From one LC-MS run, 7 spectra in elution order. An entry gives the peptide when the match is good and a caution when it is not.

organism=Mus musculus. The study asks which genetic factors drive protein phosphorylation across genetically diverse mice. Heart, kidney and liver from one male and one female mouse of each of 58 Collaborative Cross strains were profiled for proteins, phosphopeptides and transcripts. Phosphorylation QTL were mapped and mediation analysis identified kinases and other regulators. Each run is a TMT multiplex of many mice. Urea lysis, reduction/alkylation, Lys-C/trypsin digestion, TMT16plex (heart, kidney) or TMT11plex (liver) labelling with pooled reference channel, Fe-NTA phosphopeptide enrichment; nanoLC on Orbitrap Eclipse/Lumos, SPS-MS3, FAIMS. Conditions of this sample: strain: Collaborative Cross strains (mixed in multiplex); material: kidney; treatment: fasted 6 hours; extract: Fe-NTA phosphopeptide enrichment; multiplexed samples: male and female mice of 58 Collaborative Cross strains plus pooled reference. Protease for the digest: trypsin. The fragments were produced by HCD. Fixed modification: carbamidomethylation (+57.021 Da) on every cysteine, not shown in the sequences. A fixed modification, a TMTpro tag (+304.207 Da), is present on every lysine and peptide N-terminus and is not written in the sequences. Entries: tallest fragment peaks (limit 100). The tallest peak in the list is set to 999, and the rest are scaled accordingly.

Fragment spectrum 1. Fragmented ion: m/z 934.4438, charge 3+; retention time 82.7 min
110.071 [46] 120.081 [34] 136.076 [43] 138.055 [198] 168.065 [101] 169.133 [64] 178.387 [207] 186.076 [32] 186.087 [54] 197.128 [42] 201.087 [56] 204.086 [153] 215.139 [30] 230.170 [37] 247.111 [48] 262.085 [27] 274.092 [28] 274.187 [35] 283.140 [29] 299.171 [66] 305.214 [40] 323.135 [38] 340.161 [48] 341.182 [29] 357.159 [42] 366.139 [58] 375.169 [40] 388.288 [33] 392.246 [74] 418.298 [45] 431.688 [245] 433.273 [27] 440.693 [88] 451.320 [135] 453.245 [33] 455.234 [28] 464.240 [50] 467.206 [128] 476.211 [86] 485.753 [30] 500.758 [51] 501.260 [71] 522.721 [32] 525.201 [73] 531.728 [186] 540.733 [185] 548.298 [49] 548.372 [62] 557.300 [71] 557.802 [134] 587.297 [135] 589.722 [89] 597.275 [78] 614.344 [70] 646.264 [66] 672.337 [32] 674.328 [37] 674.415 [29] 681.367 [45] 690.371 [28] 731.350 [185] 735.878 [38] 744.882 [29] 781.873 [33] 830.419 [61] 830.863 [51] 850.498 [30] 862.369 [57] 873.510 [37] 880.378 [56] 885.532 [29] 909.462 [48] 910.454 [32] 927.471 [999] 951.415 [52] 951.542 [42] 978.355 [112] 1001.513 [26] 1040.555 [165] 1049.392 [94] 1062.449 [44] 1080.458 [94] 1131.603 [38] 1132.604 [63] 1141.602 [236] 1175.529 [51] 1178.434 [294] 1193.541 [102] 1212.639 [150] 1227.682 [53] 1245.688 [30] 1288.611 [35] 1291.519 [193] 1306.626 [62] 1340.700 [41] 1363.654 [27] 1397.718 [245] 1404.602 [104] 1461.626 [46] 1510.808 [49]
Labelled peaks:
247.111	y2 +PM
587.297	y5 +PSR
674.328	y6 +S
731.350	y7 +G
830.419	y8 +V
927.471	y9 +P
464.240	y9++
1040.555	y10 +L
1141.602	y11 +T
1212.639	y12 +A
1340.700	y13 +Q
1397.718	y14 +G
1510.808	y15 +L
392.246	b1 +S
978.355	b6
1049.392	b7 +A
1178.434	b8 +E
1291.519	b9 +L
1404.602	b10 +L
1461.626	b11 +G
909.462	y9-H2O
455.234	y9-H2O++
548.298	b3-H3PO4
880.378	b6-H3PO4
951.415	b7-H3PO4
1080.458	b8-H3PO4
1193.541	b9-H3PO4
1306.626	b10-H3PO4
1363.654	b11-H3PO4
169.133	int PV-CO
186.087	int GQ
197.128	int PV
201.087	int AE
215.139	int TL
299.171	int LGQ
341.182	int PVGS
305.214	tag ion
910.454	y9-H2O isotope
Candidates, best first:
1. SSS(ph)CGDAELLGQATLPVGSPSRPM	0.55
2. SS(ph)SCGDAELLGQATLPVGSPSRPM	0.40
These differ only in where the modification sits.
Species: Mus musculus

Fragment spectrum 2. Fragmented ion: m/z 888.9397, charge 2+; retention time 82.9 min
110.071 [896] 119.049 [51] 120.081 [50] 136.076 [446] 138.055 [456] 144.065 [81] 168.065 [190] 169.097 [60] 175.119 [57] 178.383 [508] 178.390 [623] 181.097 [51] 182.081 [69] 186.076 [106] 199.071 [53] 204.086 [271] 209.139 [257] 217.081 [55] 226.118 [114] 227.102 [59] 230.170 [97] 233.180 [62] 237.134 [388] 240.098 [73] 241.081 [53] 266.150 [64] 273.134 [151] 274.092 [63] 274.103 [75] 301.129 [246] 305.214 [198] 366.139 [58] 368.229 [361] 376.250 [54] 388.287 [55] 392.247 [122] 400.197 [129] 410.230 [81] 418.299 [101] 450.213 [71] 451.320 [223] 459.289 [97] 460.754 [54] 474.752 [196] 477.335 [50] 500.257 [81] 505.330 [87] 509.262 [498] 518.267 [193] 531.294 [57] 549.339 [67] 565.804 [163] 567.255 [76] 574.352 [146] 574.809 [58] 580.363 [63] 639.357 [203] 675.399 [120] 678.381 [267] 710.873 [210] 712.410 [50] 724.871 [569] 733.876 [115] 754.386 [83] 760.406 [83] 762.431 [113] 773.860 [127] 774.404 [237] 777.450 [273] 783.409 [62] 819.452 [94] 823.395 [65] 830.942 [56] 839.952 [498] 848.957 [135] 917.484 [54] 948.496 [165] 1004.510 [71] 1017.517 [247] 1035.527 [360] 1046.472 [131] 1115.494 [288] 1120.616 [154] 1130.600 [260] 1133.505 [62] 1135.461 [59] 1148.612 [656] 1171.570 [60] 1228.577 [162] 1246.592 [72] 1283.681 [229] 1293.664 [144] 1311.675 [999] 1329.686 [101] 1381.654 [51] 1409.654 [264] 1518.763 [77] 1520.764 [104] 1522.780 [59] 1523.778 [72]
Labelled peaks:
368.229	y3 +HVL
531.294	y4 +Y
1004.510	y9
392.247	b1 +S
505.330	b2 +L
1046.472	b7
1133.505	b8 +S
1246.592	b9 +L
1409.654	b10 +Y
773.860	b11++ +H
823.395	b12++ +V
574.352	b3-H3PO4
675.399	b4-H3PO4
762.431	b5-H3PO4
819.452	b6-H3PO4
948.496	b7-H3PO4
1035.527	b8-H3PO4
1115.494	b8-H2O
1148.612	b9-H3PO4
1228.577	b9-H2O
1311.675	b10-H3PO4
724.871	b11-H3PO4++
774.404	b12-H3PO4++
477.335	a2
1381.654	a10
839.952	p-H3PO4++
199.071	int ES-H2O
209.139	int HV-CO
217.081	int ES
237.134	int HV
273.134	int YH-CO
274.103	int SGE
301.129	int YH
400.197	int YHV
110.071	immonium H
136.076	immonium Y
305.214	tag ion
Candidates, best first:
1. SLS(ph)TSGESLYHVL	0.90
2. SLST(ph)SGESLYHVL	0.10
These differ only in where the modification sits.
Formula: C69[13C]7H123N16[15N]2O28P; Theoretical neutral mass: 1775.8667 Da; Precursor error: -1.1 ppm; Species: Mus musculus; Specificity: one end was not made by the enzyme; Residues whose order the peaks leave open: S3-T4, S5-E7

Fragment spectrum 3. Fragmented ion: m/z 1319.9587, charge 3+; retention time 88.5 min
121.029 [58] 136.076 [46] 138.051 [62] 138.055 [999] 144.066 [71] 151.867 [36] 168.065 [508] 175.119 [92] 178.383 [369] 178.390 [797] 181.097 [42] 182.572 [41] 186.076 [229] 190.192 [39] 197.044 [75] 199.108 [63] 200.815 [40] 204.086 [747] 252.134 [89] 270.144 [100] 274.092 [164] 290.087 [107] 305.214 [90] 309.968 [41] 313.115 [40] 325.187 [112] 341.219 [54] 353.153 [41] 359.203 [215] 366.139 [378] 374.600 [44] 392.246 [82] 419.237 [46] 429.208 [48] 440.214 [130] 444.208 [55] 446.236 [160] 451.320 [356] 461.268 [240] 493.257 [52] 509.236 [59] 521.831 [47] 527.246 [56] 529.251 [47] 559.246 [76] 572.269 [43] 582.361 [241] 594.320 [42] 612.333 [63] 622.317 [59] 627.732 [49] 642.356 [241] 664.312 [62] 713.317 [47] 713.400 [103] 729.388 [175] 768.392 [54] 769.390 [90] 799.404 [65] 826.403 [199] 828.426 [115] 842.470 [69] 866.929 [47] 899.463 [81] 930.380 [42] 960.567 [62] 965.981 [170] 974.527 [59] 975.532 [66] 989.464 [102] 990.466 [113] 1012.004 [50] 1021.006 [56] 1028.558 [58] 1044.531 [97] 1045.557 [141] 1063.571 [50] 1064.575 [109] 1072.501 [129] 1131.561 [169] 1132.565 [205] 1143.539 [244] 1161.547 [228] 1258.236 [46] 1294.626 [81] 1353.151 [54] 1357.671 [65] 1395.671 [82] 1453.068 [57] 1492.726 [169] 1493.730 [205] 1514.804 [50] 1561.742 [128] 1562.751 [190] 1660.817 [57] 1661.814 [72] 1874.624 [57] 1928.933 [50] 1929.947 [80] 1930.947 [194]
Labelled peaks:
175.119	y1 +R
359.203	y3 +PS
446.236	y4 +S
642.356	y6 +PV
729.388	y7 +S
842.470	y8 +I
1044.531	y10 +SD
1131.561	y11 +S
1294.626	y12 +Y
1395.671	y13 +T
1492.726	y14 +P
392.246	b1 +S
559.246	b2 +S(ph)
713.317	b4 +PG
826.403	b5 +L
989.464	b6 +Y
1161.547	b8 +TA
1357.671	b10 +PV
1928.933	b15
429.208	y4-NH3
1561.742	y15-H3PO4
1660.817	y16-H3PO4
1929.947	y19-H3PO4
461.268	b2-H3PO4
1072.501	b7-H2O
1063.571	b8-H3PO4
1143.539	b8-H2O
252.134	int TAP-H2O
270.144	int TAP
325.187	int PVQ
440.214	int PVQD
444.208	int QDSL
527.246	int PVQDS
136.076	immonium Y
305.214	tag ion
990.466	b6 isotope
1064.575	b8-H3PO4 isotope
1132.565	y11 isotope
1493.730	y14 isotope
1562.751	y15-H3PO4 isotope
1661.814	y16-H3PO4 isotope
1930.947	y19-H3PO4 isotope
Candidates, best first:
1. SS(ph)PGLYTAPVQDSLQPTAVS(ph)PTYSSDISPVSPSR isolated at M+2	0.90
2. SS(ph)PGLYTAPVQDS(ph)LQPTAVSPTYSSDISPVSPSR isolated at M+2	0.05
These differ only in where the modification sits.
Formula: C160[13C]7H266N40[15N]2O64P2; Theoretical neutral mass: 3954.8502 Da; Species: Mus musculus; Residues whose order the peaks leave open: P3-G4, T7-A8, P9-V10, Q11-Q15, P16-S20, S25-D26, P29-V30, P32-S33

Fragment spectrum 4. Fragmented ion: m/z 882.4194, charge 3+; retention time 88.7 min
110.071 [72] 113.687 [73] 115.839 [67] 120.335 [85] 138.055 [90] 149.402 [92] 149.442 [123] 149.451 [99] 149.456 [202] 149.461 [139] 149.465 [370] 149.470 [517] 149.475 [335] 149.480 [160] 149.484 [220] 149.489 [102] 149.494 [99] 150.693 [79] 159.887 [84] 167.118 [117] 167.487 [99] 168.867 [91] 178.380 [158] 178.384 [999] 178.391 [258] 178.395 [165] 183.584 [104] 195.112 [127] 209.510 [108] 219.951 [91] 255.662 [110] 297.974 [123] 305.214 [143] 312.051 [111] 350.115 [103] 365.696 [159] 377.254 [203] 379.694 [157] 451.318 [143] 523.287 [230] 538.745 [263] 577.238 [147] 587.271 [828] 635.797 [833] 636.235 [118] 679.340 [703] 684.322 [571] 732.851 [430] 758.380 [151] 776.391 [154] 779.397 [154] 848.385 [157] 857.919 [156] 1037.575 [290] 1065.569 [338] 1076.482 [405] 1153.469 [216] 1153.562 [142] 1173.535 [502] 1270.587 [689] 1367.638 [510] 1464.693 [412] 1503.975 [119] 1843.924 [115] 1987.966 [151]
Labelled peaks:
848.385	y7
1076.482	y9 +PM
538.745	y9++
1173.535	y10 +P
587.271	y10++
1270.587	y11 +P
635.797	y11++
1367.638	y12 +P
684.322	y12++
1464.693	y13 +P
732.851	y13++
523.287	b2 +SM
679.340	b4-H3PO4
776.391	b5-H3PO4
167.118	int PP-CO
195.112	int PP
305.214	tag ion
Candidates, best first:
1. SMSS(ph)PPPLPPPPPMSPSWSER	0.65
2. SMS(ph)SPPPLPPPPPMSPSWSER	0.25
These differ only in where the modification sits.

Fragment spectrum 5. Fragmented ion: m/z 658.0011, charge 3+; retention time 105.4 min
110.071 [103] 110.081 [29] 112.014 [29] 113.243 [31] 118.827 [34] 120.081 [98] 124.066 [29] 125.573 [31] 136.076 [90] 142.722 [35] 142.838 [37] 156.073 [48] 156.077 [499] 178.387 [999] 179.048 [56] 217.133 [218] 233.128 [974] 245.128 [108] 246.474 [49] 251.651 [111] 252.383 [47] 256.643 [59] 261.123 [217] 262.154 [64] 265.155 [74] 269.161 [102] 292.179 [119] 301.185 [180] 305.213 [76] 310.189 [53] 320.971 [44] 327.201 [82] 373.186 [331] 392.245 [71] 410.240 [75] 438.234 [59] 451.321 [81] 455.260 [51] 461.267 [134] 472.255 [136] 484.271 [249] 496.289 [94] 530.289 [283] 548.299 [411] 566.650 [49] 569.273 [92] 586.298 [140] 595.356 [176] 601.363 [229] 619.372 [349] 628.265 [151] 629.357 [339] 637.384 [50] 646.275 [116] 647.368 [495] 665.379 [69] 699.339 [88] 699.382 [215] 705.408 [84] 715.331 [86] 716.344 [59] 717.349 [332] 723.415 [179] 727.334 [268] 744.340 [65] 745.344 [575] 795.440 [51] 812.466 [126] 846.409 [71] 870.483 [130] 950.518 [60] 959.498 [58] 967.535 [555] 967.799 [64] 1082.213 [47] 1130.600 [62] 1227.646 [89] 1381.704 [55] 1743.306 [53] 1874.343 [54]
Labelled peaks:
156.077	y1 +H
269.161	y2 +L
496.289	y4 +NL
595.356	y5 +V
723.415	y6 +Q
870.483	y7 +F
967.535	y8 +P
484.271	y8++
1130.600	y9 +Y
1227.646	y10 +P
392.245	b1 +S
646.275	b3 +S(ph)S
745.344	b4 +V
950.518	y8-NH3
461.267	b2-H3PO4
548.299	b3-H3PO4
628.265	b3-H2O
647.368	b4-H3PO4
727.334	b4-H2O
717.349	a4
327.201	int VNL
373.186	int PFQ
455.260	int QVNL
472.255	int PFQV
586.298	int PFQVN
699.382	int PFQVNL
110.071	immonium H
120.081	immonium F
136.076	immonium Y
305.213	tag ion
Candidates, best first:
1. SS(ph)SVPYPFQVNLLH	0.95
Formula: C82[13C]7H136N19[15N]2O27P; Theoretical neutral mass: 1970.9828 Da; Precursor error: -0.7 ppm; Species: Mus musculus; Specificity: one end was not made by the enzyme; Residues whose order the peaks leave open: S2-S3, N11-L12

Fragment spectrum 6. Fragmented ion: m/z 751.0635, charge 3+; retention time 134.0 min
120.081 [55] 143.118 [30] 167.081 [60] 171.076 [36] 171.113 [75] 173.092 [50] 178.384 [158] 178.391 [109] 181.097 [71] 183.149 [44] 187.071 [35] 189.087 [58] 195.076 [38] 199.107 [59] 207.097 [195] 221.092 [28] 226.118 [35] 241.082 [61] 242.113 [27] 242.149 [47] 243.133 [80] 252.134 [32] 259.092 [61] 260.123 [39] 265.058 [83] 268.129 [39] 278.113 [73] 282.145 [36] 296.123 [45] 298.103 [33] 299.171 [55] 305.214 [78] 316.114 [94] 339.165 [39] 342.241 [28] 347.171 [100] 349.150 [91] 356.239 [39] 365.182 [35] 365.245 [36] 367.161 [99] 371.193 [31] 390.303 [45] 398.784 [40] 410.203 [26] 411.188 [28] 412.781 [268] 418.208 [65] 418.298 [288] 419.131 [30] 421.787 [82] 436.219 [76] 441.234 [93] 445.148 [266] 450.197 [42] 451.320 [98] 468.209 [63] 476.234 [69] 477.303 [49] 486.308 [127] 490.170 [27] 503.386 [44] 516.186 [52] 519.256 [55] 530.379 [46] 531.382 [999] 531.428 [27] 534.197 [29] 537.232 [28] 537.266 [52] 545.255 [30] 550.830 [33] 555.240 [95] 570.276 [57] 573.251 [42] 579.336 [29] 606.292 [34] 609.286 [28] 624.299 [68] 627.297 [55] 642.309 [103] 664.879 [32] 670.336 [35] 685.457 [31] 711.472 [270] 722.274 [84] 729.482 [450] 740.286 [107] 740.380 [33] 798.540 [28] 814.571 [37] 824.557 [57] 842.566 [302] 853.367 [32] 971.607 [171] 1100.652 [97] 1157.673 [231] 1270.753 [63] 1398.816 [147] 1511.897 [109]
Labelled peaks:
207.097	y2 +TS
476.234	y5 +PTA
740.286	y7 +PS(ph)
853.367	y8 +L
418.298	b1 +I
531.382	b2 +I
729.482	b4 +PT
842.566	b5 +L
971.607	b6 +E
1100.652	b7 +E
1157.673	b8 +G
1270.753	b9 +L
1398.816	b10 +Q
1511.897	b11 +L
189.087	y2-H2O
260.123	y3-H2O
545.255	y6-H3PO4
642.309	y7-H3PO4
722.274	y7-H2O
711.472	b4-H2O
824.557	b5-H2O
390.303	a1
503.386	a2
814.571	a5
143.118	int GL-CO
171.113	int GL
173.092	int TA
181.097	int PT-H2O
187.071	int EG
199.107	int PT
241.082	int EE-H2O
242.149	int LQ
243.133	int LE
259.092	int EE
265.058	int PS(ph)
298.103	int EEG-H2O
299.171	int GLQ
316.114	int EEG
371.193	int PTAT
441.234	int PTLE
534.197	int PS(ph)PTA
570.276	int PTLEE
627.297	int PTLEEG
305.214	tag ion
Candidates, best first:
1. IIPTLEEGLQLPS(ph)PTATS	0.98
Formula: C91[13C]7H165N20[15N]2O35P; Theoretical neutral mass: 2250.1721 Da; Precursor error: -1.5 ppm; Species: Mus musculus; Specificity: one end was not made by the enzyme; Residues whose order the peaks leave open: P3-T4, P12-S13, P14-A16, T17-S18

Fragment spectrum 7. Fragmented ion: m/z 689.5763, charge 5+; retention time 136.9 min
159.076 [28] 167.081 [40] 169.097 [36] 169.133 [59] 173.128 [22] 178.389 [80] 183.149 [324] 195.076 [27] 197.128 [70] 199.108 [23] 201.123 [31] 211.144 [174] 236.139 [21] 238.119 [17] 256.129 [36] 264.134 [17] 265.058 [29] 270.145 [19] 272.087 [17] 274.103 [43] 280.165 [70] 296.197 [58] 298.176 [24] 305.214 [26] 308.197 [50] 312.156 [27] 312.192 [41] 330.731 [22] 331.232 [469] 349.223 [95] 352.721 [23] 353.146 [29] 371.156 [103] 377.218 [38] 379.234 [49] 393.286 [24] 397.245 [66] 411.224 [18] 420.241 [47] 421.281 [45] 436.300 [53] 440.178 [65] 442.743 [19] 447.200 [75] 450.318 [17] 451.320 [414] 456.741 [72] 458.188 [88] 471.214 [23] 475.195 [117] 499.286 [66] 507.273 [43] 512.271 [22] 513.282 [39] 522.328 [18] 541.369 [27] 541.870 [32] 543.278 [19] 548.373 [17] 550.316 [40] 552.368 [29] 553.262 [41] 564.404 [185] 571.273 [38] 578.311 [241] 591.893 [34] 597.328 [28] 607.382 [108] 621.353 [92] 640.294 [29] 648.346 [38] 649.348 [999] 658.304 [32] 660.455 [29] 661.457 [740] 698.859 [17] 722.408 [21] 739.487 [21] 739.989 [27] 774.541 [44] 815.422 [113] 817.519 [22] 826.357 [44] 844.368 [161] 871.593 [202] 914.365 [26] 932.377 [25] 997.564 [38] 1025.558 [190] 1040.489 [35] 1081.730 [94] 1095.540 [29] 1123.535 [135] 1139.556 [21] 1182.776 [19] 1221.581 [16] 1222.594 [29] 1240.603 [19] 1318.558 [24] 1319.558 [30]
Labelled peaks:
451.320	y1 +K
564.404	y2 +L
661.457	y3 +P
331.232	y3++
774.541	y4 +L
871.593	y5 +P
436.300	y5++
1081.730	y7 +PL
541.369	y7++
1182.776	y8 +T
591.893	y8++
739.487	y11++ +PVV
420.241	b1 +D
507.273	b2 +S
578.311	b3 +A
649.348	b4 +A
1123.535	b8
815.422	b6-H3PO4
1025.558	b8-H3PO4
550.316	a3
621.353	a4
1095.540	a8
159.076	int SA
169.097	int AP
169.133	int PV-CO
173.128	int SL-CO
183.149	int PI-CO
197.128	int PV
199.108	int TP
201.123	int SL
211.144	int PI
238.119	int PAS-H2O
256.129	int PAS
265.058	int PS(ph)
274.103	int ASD
280.165	int VTP-H2O
296.197	int PVV
298.176	int VTP
308.197	int PIP
312.156	int DPV
312.192	int TPL
371.156	int PASD
379.234	int PIPA
397.245	int PVVT
411.224	int DPVV
421.281	int PLPL
458.188	int PASDS
475.195	int PS(ph)PI
571.273	int PASDSL
607.382	int PVVTPL
305.214	tag ion
541.870	y7++ isotope
739.989	y11++ isotope
Candidates, best first:
1. DSAAPS(ph)PIPASDSLSADPVVTPLPLPLK	0.99
Formula: C140[13C]14H254N31[15N]4O50P; Theoretical neutral mass: 3442.8498 Da; Precursor error: -1.3 ppm; Species: Mus musculus; Residues whose order the peaks leave open: P5-I8, P9-D17, P18-V20, P22-L23